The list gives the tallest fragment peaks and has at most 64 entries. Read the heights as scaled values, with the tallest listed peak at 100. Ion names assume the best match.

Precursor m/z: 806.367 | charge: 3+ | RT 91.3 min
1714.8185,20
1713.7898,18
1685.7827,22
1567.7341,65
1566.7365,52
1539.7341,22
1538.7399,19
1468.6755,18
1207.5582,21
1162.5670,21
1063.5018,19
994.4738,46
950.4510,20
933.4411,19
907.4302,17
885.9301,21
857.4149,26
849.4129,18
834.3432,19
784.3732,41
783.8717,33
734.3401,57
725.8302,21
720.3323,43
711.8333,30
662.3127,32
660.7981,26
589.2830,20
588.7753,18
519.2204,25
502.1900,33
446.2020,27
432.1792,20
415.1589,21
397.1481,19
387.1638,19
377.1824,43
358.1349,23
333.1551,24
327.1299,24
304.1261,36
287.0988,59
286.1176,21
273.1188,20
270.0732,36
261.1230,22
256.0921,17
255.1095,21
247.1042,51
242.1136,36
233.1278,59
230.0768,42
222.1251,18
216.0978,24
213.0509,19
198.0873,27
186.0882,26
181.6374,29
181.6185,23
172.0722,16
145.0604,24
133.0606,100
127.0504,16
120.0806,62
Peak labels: y1 at 133.06, b14 13C at 1567.73, Imm-F at 120.08, internal PY-CO at 233.13, y3-NH3 at 287.10, b13^2 at 734.34, b14 at 1566.74, y2 at 247.10, b9 at 994.47, internal QTF at 377.18, internal PDNFVF at 720.33, y2-NH3 at 230.08, b14^2 13C at 784.37, b3 at 242.11, y3 at 304.13, y6-NH3 at 502.19, b14^2 at 783.87, internal PYGQ at 446.20, internal QS-H2O at 198.09, internal GQ at 186.09, b15^2 at 857.41, b12^2 at 660.80, y6 at 519.22, internal QS at 216.10, b2 at 145.06, internal FGQ at 333.16, internal PDN at 327.13, y4-NH3 at 358.13, a14 13C at 1539.73, internal PY at 261.12, internal GQS-H2O at 255.11, b16^2 at 885.93, y5-NH3 at 415.16, y3-H2O at 286.12, b13-NH3^2 at 725.83, internal GQS at 273.12, y5 at 432.18, y10 at 950.45, b4-H2O at 387.16, y9-NH3 at 834.34, a14 at 1538.74, b15 at 1713.79, internal GN at 172.07, b2-H2O at 127.05
Possible identities: {"SGPYGQTFRPDNFVFGQSGAGNN": "99%"}
Modified residues: none | Calculated mass: 2416.0832 Da | Bonds covered: 13 of 22 | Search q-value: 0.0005 | Order taken from the database: S1-G2, Y4-R9, P10-N12, G19-A20

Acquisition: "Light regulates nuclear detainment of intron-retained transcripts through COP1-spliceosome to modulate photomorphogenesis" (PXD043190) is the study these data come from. The sample is from Arabidopsis thaliana. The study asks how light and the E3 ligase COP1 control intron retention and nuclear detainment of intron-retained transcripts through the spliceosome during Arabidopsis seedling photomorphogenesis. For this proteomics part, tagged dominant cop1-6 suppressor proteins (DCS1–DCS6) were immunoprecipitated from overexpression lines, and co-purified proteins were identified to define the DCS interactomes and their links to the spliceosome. Sample details: genotype: DCS3 overexpression (HA tag); treatment: immunoprecipitation bait DCS3 (HA tag). The peptides come from proteins digested with trypsin. The peptide ions were fragmented by HCD; the mass spectrometer was Orbitrap Fusion.